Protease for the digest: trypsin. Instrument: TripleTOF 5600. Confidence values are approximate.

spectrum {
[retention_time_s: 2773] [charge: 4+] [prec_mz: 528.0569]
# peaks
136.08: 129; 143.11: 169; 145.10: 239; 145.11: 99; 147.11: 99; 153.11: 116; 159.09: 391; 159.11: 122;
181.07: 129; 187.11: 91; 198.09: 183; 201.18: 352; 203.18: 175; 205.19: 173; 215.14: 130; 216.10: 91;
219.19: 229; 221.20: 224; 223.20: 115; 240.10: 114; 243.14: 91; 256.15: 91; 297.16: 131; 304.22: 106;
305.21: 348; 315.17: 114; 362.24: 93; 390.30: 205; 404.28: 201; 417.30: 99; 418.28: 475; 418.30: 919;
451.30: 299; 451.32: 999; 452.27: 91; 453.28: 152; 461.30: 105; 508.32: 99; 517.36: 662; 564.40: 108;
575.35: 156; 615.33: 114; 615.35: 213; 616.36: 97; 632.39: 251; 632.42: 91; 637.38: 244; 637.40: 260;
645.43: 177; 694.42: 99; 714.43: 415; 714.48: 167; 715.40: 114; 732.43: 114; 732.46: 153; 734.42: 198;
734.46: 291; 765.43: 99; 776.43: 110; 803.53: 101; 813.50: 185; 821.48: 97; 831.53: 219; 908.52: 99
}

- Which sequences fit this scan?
  (itraq8)-LVQSVLEQSSPWK(itraq8)
Confidence: near certain

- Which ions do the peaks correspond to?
  159.09 imm(W) | 305.21 intact tag | 418.30 b1 | 451.32 y1 | 517.36 b2 | 637.40 y2 | 645.43 b3 | 732.46 b4 | 734.46 y3 | 803.53 a5 | 821.48 y4 | 831.53 b5 | 908.52 y5

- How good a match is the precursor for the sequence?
  -5.0 ppm, based on a calculated m/z of 528.0596.

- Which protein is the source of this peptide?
  Gasdermin D (GSDMD, A0ABI7VV25), residues 408 to 420.

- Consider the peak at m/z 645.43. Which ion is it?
  The annotation at m/z 645.43 is b3, which stands for the first 3 residues (LVQ), charge 1+.